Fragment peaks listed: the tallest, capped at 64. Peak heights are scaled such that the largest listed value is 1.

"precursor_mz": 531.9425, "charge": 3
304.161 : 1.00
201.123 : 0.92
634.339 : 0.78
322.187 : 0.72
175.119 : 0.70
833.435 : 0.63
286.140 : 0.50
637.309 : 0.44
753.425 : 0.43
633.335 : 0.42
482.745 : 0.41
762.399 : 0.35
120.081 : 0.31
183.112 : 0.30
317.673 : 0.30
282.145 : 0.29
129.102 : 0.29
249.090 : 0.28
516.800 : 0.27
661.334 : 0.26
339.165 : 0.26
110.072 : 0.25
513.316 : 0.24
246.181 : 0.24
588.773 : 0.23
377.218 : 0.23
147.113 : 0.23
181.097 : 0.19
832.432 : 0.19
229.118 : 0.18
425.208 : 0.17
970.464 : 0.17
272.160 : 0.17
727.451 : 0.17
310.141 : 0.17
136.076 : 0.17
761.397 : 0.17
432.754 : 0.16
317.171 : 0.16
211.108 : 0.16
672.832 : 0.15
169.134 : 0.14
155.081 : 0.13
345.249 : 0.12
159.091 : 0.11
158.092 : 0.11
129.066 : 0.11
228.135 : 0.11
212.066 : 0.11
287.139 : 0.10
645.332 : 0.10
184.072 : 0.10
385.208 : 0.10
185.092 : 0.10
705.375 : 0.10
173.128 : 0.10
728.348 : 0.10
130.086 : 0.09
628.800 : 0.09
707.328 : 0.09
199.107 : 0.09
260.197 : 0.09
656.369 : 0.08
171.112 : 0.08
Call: NNFGEPAHTLPQLR
Match confidence: probable, 90%
Chemical formula: C70H108N22O21 | Mass error: -0.2 ppm | Intensity explained: 15% | Bonds covered: 5 of 13 | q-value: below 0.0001 | From protein: ATP/GTP-binding protein (FRAAL0484, Q0RTE2) | Protein positions: 121-134 | Protein's organism: Frankia alni | Precursor neutral mass: 1592.806 Da
Fragment assignments: 175.12 (y1) | 120.08 (imm. F) | 516.80 (y9²⁺) | 110.07 (imm. H) | 513.32 (y4) | 727.45 (y6) | 432.75 (y7²⁺) | 158.09 (y1-NH3) | 212.07 (b2-NH3)

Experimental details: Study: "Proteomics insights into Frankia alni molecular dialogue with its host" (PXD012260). Derived from Frankia alni ACN14a. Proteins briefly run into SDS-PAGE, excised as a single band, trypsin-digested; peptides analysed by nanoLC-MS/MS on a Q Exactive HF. Conditions of this sample: strain: ACN14a. Digestion was done with trypsin.